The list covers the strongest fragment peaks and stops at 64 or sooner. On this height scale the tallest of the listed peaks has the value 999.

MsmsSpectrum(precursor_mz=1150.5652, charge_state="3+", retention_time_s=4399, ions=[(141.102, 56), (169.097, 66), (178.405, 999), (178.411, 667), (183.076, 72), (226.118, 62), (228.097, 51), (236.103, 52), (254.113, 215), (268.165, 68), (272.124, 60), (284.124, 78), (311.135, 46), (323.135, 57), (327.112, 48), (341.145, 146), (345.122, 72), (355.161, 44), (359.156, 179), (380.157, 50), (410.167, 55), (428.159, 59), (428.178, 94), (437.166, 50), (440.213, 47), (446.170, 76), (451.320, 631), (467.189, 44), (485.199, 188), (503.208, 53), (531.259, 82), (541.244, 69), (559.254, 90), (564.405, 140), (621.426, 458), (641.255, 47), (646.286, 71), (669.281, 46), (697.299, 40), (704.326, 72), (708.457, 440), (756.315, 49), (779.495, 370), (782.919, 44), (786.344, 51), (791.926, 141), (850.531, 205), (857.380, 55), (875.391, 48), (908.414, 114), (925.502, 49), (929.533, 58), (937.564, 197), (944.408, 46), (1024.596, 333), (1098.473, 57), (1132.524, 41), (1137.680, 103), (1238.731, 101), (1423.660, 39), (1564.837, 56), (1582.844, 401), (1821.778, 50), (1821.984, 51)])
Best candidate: (ac)-ASASSGPSSSVGFSSFDPAVPSC(cam)TLSSAASGIK(tmtpro)
Probability: 0.90
Mods: acetylation on the N-terminus, carbamidomethylation on C23 and a TMTpro tag on K33
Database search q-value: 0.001
Protein match: Phosphatidylinositol 4-phosphate 5-kinase type-1 alpha (PIP5K1A, Q99755)
Residues: 2-34
Precursor neutral mass: 3448.674 Da
Order taken from the database: A1-A3, S5-G6, P7-D17, P18-V20, P21-C23
Assignments: [(451.32, "y1"), (621.43, "y3"), (708.46, "y4"), (1582.84, "y13"), (779.50, "y5"), (1024.60, "y8"), (254.11, "b3-H2O"), (850.53, "y6"), (937.56, "y7"), (485.20, "b6-H2O"), (359.16, "b4"), (341.15, "b4-H2O"), (791.93, "y13²⁺"), (564.41, "y2"), (1137.68, "y9"), (1238.73, "y10"), (428.18, "b5-H2O"), (559.25, "internal-PSC(cam)TL"), (284.12, "internal-DPA"), (446.17, "internal-PSC(cam)T"), (183.08, "b2-H2O"), (345.12, "internal-PSC(cam)"), (646.29, "internal-PSC(cam)TLS"), (268.17, "internal-PAV"), (169.10, "internal-PA"), (272.12, "b3"), (141.10, "internal-PA-CO"), (1564.84, "y13-H2O"), (503.21, "b6"), (437.17, "internal-SSFD"), (925.50, "y16²⁺"), (756.32, "b9-H2O"), (327.11, "internal-PSC(cam)-H2O"), (669.28, "b8-H2O"), (782.92, "y13-H2O²⁺")]

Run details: The sample under study is from Homo sapiens. The enzyme used for digestion was trypsin. Fragmentation was carried out by HCD, with Orbitrap Fusion Lumos as the instrument.